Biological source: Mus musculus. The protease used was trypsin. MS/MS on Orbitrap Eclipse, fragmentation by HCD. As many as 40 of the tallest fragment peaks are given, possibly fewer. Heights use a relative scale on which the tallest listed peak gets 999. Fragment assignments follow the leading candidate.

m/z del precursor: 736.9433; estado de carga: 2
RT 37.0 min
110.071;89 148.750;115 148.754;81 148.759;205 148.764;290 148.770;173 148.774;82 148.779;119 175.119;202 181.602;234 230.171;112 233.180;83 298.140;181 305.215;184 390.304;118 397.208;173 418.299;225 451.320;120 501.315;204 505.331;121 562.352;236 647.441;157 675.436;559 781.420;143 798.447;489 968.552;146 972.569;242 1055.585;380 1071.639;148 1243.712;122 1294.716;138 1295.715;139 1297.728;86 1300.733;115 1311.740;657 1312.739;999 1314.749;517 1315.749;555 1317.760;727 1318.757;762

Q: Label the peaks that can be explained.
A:
675.436	b4
798.447	y7
1055.585	y10
972.569	b7
562.352	b3
418.299	b1
501.315	y4
175.119	y1
305.215	whole tag
298.140	internal PAE
397.208	internal PAEV
647.441	a4
1071.639	b8
968.552	y9
781.420	y7-NH3
505.331	b2
390.304	a1

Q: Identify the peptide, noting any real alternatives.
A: (+304.21)-LSGIPAEVINR
Match confidence: 0.99

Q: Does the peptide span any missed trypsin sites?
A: No, none.